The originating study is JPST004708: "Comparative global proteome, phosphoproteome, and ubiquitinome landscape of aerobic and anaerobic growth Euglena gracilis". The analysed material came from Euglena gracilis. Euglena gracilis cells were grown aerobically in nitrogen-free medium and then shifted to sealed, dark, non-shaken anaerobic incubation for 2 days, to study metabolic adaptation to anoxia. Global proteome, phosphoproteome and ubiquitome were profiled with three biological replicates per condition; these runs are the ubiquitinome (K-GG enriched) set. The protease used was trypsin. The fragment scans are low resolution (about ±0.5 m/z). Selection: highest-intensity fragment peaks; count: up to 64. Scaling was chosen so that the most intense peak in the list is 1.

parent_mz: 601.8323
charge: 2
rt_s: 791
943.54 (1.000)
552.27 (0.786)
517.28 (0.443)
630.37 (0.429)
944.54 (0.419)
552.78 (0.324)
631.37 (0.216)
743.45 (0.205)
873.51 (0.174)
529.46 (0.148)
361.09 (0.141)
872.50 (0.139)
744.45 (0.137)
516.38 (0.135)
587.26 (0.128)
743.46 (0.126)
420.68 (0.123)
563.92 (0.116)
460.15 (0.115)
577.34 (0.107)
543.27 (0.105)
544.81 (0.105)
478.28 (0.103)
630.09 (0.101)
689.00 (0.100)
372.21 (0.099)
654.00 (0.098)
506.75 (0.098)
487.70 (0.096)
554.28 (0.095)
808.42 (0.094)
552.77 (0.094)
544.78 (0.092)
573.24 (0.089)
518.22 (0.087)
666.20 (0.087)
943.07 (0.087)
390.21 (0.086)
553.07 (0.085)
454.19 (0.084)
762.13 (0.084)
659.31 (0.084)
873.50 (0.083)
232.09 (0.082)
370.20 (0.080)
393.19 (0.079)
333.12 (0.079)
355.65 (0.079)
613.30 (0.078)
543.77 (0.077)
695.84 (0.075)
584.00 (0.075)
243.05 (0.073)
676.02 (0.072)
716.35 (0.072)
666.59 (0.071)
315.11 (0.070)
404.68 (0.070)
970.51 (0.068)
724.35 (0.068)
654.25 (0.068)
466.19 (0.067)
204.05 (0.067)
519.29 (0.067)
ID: VC(cam)AELIK(gg)GAK [90%] or VC(cam)AELIKGAK(gg) [10%]
Positional isomers that this scan does not fully resolve.
Calculated monoisotopic mass: 1201.6489 Da
Precursor mass error: +1.0 ppm
Matched intensity: 48%
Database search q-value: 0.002
Protein match: 40S small subunit ribosomal protein uS10 (A0A7L5NSX9)
Neutral mass: 1201.650 Da
Residues whose order the peaks leave open: K7-K10
Assigned peaks, taking the likeliest candidate: {"y4": 517.28, "y5": 630.37, "y6": 743.45, "y6²⁺": 372.21, "y7": 872.50, "y8": 943.54, "y9²⁺": 552.27, "b4": 460.15, "b5": 573.24, "y5-NH3": 613.30, "b2-NH3": 243.05, "a2": 232.09, "y4 isotope": 518.22, "y5 isotope": 631.37, "y7 isotope": 873.50, "y8 isotope": 944.54}